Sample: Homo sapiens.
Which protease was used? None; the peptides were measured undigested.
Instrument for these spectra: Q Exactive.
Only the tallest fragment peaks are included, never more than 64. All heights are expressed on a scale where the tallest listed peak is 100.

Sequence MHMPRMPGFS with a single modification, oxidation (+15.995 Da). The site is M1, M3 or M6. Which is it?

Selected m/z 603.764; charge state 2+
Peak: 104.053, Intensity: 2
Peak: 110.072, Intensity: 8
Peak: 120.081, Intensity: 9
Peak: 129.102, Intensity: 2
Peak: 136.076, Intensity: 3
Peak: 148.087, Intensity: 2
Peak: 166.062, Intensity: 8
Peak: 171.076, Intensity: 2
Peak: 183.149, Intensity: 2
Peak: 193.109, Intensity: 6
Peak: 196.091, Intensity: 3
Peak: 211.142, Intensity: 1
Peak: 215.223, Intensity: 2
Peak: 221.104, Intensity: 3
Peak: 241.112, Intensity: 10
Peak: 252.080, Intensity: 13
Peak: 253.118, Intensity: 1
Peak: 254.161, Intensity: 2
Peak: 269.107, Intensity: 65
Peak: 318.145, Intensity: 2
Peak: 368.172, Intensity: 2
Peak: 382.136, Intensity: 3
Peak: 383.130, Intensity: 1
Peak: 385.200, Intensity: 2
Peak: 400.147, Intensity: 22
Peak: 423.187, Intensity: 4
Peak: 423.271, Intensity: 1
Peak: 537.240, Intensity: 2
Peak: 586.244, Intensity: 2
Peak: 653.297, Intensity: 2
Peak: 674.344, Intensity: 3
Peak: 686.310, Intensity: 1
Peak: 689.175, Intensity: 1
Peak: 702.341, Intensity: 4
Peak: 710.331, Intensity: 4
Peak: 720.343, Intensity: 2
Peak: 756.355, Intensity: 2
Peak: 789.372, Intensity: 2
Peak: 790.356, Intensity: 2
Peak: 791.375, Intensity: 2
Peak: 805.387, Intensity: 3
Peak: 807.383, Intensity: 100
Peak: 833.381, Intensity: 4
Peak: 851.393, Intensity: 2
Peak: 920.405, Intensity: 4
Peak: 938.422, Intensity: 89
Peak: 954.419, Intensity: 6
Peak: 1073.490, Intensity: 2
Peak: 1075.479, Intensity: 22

Putting the modification on M6 matches b3 at 400.147, y6 at 710.331 and y7 at 807.383; putting it on M3 does not. Checked against b2 at 269.107, y7 at 807.383 and y8 at 938.422: M6 fits, no fit for M1. The site is M6, that is, MHMPRM(+15.99)PGFS.

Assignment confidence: 90%
Also possible: MHMPRMP(+15.99)GFS (10%)
Identified fragments for the leading candidate:
104.053 → M immonium
110.072 → H immonium
120.081 → F immonium
241.112 → a2
253.118 → y2
254.161 → internal PR
269.107 → b2
318.145 → b5-H2O++
382.136 → b3-H2O
385.200 → internal MPR
400.147 → b3
653.297 → b5
702.341 → internal PRM(+15.99)PGF
710.331 → y6
789.372 → y7-H2O
790.356 → y7-NH3
807.383 → y7
920.405 → y8-H2O
938.422 → y8
954.419 → b8
1075.479 → y9